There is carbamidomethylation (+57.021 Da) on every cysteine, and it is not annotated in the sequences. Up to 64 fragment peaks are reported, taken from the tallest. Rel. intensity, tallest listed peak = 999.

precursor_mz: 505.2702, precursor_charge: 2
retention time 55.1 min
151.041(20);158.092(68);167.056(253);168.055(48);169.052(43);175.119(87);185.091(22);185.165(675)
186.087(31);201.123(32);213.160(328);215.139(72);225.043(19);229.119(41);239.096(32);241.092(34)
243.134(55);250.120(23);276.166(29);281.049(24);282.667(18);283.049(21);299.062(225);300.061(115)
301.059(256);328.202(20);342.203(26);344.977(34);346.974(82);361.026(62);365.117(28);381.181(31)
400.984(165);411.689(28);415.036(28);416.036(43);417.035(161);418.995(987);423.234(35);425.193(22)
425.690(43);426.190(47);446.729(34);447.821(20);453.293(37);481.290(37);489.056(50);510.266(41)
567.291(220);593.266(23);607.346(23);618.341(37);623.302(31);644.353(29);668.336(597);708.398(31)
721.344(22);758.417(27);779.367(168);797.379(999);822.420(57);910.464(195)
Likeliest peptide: VLETGSFTR, very strong, 98%
Elemental formula: C44H72N12O15; Calculated monoisotopic mass: 1008.5240 Da; Bonds covered: 8 of 8; Observed mass: 1008.526 Da; Stretches of unproven order: none
Fragment matches: 158.092 is y1-NH3, 175.119 is y1, 185.165 is a2, 213.160 is b2, 215.139 is int(LE-CO), 243.134 is int(LE), 276.166 is y2, 342.203 is b3, 423.234 is y3, 446.729 is y8-H2O^2+, 510.266 is y4, 567.291 is y5, 668.336 is y6, 779.367 is y7-H2O, 797.379 is y7, 910.464 is y8

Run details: Organism: Aquifex aeolicus. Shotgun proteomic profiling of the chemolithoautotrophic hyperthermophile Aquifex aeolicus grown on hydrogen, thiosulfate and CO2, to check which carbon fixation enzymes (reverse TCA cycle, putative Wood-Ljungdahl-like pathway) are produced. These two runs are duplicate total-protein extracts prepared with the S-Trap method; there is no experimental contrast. Recorded for this sample: strain: VF5; material: cells; medium: SME mineral medium with H2/CO2 and thiosulfate; time: late exponential phase; extract: soluble fraction. Proteins were cut into peptides with trypsin. Fragmentation by HCD; spectra measured on Q Exactive.